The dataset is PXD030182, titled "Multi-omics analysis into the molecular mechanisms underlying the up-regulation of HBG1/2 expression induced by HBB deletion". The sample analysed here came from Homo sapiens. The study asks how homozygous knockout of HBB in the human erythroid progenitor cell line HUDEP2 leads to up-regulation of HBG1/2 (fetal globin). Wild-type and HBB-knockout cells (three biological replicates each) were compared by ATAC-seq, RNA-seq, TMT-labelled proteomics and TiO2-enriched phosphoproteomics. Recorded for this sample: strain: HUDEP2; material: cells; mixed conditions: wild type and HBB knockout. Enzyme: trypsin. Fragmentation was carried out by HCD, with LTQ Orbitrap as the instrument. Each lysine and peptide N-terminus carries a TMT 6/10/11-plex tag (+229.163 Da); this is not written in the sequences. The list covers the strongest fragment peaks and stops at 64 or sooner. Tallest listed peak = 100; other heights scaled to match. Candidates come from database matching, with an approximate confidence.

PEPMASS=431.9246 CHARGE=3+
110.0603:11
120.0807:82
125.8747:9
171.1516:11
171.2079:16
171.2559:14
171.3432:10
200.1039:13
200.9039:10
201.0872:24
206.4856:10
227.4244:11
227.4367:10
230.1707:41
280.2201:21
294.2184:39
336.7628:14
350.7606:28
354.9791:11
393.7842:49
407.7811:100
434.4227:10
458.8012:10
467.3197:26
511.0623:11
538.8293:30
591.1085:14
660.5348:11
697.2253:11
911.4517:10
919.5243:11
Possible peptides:
1. KLNFDQA (85%)
Intensity explained: 53% | Bonds covered: 4 of 6 | Order taken from the database: F4-D5, Q6-A7
Labelled peaks:
120.0807 → immonium F
200.1039 → y2-H2O
201.0872 → y2-NH3
230.1707 → intact tag
294.2184 → b1++
350.7606 → b2++
407.7811 → b3++
538.8293 → b5++